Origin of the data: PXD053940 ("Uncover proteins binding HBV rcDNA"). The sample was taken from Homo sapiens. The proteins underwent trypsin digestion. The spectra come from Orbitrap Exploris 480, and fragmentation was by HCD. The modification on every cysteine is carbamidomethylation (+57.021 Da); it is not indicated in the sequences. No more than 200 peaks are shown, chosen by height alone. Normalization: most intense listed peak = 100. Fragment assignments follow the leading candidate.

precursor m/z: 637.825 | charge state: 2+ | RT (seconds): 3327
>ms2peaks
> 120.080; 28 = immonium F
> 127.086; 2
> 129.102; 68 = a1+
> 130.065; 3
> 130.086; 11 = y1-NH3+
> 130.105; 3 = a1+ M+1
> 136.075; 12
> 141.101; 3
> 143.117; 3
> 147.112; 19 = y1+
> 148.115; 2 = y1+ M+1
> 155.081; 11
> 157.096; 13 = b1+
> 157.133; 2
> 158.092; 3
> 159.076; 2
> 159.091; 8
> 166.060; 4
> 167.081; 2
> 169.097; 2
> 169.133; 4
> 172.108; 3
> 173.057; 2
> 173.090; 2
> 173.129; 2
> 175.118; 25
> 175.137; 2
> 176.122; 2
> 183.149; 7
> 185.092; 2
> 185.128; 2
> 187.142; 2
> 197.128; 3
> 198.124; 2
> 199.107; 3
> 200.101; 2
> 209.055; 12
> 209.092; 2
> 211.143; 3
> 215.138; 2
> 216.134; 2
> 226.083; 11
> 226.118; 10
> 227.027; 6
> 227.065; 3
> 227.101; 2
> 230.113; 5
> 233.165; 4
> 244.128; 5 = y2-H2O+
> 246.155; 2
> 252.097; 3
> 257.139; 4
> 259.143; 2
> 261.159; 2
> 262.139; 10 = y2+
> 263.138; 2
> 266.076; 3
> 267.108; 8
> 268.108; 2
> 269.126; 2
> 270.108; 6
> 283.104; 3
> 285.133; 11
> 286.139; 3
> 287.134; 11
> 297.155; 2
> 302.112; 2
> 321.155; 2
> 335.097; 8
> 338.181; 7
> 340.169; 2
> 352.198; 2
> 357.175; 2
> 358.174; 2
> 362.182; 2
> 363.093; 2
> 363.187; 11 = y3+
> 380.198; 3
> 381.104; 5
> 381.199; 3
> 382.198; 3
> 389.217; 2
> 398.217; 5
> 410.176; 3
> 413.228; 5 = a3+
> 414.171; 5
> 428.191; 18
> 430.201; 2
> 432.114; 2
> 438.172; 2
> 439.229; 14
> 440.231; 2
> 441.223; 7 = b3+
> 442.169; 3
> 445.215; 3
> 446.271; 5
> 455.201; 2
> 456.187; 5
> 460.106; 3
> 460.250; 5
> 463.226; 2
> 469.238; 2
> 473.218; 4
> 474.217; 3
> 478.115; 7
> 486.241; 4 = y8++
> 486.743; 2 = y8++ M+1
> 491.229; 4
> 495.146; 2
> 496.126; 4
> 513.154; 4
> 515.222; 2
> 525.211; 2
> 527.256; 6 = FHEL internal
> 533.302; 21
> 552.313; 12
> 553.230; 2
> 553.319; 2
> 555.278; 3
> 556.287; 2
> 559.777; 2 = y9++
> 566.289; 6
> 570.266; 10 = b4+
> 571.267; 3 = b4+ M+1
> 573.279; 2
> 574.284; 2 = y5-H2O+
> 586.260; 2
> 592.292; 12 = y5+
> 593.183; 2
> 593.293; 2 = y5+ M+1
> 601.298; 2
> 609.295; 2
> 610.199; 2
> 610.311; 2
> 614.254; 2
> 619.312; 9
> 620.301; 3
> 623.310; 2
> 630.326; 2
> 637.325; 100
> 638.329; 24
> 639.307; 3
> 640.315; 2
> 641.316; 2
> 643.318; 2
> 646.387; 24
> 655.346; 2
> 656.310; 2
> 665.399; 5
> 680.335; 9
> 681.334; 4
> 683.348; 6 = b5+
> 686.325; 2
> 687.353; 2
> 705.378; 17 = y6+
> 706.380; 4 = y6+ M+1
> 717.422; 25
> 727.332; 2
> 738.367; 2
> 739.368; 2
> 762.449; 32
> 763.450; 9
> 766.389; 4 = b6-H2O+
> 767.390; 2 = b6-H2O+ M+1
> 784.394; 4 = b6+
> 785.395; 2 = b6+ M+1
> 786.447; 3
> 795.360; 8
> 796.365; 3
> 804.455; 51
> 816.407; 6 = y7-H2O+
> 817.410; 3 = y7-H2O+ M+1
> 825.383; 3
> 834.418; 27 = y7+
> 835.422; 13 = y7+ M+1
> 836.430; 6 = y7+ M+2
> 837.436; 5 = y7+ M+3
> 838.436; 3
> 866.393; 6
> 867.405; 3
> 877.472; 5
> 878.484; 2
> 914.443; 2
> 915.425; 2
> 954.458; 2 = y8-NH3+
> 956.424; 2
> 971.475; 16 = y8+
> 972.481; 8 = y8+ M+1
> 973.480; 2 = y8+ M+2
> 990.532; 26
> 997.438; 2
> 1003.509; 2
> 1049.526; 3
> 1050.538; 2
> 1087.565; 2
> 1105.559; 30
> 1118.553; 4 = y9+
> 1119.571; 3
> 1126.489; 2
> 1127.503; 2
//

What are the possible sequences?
{"[+43.0058]-IFHELTQTDK": "90%"}

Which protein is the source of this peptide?
C-1-tetrahydrofolate synthase, cytoplasmic (MTHFD1, P11586), residues 464 to 473.

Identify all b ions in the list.
b1, b3, b4, b5 and b6.

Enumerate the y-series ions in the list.
y1, y2, y3, y5, y6, y7, y8 and y9.

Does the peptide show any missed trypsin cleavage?
No site was missed.